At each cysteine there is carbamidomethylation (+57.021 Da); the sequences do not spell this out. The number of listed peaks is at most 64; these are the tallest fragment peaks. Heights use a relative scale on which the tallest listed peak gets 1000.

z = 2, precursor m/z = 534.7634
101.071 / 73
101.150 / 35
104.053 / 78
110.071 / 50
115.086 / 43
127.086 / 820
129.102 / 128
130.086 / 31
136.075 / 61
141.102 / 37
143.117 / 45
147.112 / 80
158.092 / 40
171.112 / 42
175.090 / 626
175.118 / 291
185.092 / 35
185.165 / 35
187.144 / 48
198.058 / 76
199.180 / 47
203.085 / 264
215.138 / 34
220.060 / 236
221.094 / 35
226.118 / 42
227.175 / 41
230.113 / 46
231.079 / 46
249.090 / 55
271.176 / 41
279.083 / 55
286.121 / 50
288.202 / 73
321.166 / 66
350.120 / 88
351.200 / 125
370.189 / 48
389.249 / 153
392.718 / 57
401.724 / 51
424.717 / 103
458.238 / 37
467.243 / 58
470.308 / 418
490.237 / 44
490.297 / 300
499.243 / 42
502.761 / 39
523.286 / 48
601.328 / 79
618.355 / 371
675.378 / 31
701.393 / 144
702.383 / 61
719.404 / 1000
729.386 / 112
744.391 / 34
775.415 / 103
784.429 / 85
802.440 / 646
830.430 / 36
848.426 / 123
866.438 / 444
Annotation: y1+ = 175.118, y2+ = 288.202, y3+ = 389.249, y4+ = 490.297, y5+ = 618.355, y6+ = 719.404, y7+ = 866.438, y8++ = 499.243, b2+ = 203.085, b3+ = 350.120, y1-NH3+ = 158.092, y2-NH3+ = 271.176, y5-NH3+ = 601.328, y6-H2O+ = 701.393, y6-NH3+ = 702.383, y6-H2O++ = 351.200, y7-CH4SO+ = 802.440, y7-H2O+ = 848.426, y7-H2O++ = 424.717, y8-CH4SO++ = 467.243, y8-H2O++ = 490.237, b3-CH4SO+ = 286.121, a2+ = 175.090, prec-CH4SO++ = 502.761, int TL-CO = 187.144, int TL = 215.138, int M[Oxidation]T-CO = 221.094, int TQ = 230.113, int M[Oxidation]T-H2O = 231.079, int M[Oxidation]T = 249.090, int MM[Oxidation] = 279.083, imm(Q) = 101.071, imm(M) = 104.053
Putative peptide: AMM[Oxidation]TQTTLR 0.99
Explained intensity: 65% | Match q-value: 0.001 | Order not shown by the fragments: none

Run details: Experimental condition: organism: Homo sapiens; material: ancient dental calculus; protein fraction: insoluble (GuHCl). Digestion: trypsin.